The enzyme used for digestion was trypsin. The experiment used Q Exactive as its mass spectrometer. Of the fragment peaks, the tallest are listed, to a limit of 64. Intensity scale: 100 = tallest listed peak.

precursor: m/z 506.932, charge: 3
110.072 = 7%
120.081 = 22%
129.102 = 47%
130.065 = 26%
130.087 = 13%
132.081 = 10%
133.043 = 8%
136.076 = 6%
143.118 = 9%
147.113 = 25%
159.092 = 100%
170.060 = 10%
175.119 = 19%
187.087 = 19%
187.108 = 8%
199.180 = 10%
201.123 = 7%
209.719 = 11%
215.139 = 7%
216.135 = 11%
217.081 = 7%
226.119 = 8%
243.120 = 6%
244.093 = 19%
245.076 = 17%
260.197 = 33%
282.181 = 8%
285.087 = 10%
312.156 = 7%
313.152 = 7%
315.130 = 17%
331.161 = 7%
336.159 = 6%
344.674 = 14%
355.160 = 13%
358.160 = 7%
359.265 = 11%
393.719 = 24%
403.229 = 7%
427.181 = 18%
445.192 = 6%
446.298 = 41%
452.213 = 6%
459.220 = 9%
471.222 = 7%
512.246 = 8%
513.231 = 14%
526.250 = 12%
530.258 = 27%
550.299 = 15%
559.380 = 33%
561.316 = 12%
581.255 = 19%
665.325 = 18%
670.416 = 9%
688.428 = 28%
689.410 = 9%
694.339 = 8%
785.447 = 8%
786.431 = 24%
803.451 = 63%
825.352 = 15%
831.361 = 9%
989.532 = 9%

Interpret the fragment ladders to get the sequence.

Precursor m/z 506.932, charge 3+, neutral mass 1517.774 Da.

The y-ion series, read from the C-terminus, with a start of 19.018 (water plus a proton):
y1 147.113: +128.095 = K
y2 260.197: +113.084 = L/I
y3 359.265: +99.068 = V
y4 446.298: +87.033 = S
y5 559.380: +113.082 = L/I
y6 688.428: +129.048 = E
y7 803.451: +115.023 = D
y8 989.532: +186.081 = W
The gap from the last y ion to the whole peptide (MH+) is 529.25, which corresponds to a gap that this step does not resolve

b ladder as read from the N-terminus, with a proton (1.007) as the base:
b2 216.135: +215.128 = a gap that could be K + S
b3 331.161: +115.026 = D
b4 459.220: +128.059 = Q
b5 530.258: +71.038 = A
b7 831.361: +301.103 = a gap that could be D + W

These steps get as far as [215.128]DQAWDELSVLK, leaving the gaps open. Mass does not tell L from I, so L stands for either.

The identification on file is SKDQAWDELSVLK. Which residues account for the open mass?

Gap 215.128 -> SK (215.127)
Peptide mass: 1517.773 Da (calculated).

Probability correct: 99%
Fragment annotation:
- y1 +K, 147.113
- y2 +L, 260.197
- y3 +V, 359.265
- y4 +S, 446.298
- y5 +L, 559.380
- y6 +E, 688.428
- y7 +D, 803.451
- y8 +W, 989.532
- b2 +SK, 216.135
- b3 +D, 331.161
- b4 +Q, 459.220
- b5 +A, 530.258
- b7 +WD, 831.361
- y1-H2O, 129.102
- y1-NH3, 130.087
- y4-NH3(2+), 215.139
- y6-H2O, 670.416
- y7-H2O, 785.447
- y7-NH3, 786.431
- y7-NH3(2+), 393.719
- b3-H2O, 313.152
- b5-H2O, 512.246
- b5-NH3, 513.231
- SV internal, 187.108
- LS internal, 201.123
- DE-CO internal, 217.081
- DQ internal, 244.093
- DE internal, 245.076
- DQA internal, 315.130
- DEL internal, 358.160
- DELS internal, 445.192
- imm. W, 159.092